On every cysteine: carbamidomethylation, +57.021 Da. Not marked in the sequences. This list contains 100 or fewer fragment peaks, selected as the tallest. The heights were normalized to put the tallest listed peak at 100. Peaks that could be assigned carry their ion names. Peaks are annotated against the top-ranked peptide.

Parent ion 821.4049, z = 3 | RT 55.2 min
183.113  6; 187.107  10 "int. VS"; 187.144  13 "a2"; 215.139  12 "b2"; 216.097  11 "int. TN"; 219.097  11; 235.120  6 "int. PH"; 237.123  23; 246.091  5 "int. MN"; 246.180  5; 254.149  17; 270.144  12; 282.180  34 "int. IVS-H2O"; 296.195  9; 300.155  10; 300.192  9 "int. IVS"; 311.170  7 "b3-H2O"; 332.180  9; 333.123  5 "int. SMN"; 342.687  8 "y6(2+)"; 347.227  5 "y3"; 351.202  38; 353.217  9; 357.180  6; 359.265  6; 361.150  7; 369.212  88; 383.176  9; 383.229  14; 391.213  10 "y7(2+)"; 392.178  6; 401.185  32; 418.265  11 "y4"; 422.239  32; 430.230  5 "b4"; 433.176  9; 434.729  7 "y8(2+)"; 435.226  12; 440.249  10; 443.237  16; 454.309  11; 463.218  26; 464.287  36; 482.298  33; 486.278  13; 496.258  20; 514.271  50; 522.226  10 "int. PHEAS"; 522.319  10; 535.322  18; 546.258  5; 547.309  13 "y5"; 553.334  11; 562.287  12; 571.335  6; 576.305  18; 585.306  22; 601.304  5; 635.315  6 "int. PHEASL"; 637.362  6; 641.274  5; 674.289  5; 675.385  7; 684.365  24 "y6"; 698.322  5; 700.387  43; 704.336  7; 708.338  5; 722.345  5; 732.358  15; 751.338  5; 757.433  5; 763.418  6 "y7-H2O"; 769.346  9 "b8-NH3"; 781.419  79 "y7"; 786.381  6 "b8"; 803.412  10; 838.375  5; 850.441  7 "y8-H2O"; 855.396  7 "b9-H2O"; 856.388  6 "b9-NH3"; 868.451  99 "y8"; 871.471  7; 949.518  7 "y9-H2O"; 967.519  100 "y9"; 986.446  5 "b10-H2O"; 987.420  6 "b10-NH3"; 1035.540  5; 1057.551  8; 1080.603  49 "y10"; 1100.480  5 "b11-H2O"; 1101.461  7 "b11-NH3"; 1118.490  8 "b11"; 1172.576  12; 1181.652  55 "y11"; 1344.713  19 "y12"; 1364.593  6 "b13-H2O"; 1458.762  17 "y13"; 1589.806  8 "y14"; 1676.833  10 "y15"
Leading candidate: LTNTGNNASMNYTIVSPHEASLK
Reliability: very strong, 99%
Lower-ranked matches: none found
Molecular formula: C104H168N30O37S; Monoisotopic mass: 2461.1907 Da; Matched intensity: 46%; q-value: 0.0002; Protein match: Transcription elongation factor GreA (greA, D8DTR7); Residues: 91-113; Protein's organism: Segatella baroniae
Probable second peptide in the scan: LDQIDWNSVKPNGR [z=2] - 443.237: y4, 571.335: y5, 757.433: y7, 871.471: y8, 1057.551: y9, 1172.576: y10

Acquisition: The sample is from Segatella baroniae B14. Experimental condition: strain: B14; material: cells; medium: M2-B. The protease used was trypsin. Data were collected with HCD fragmentation on Q Exactive HF.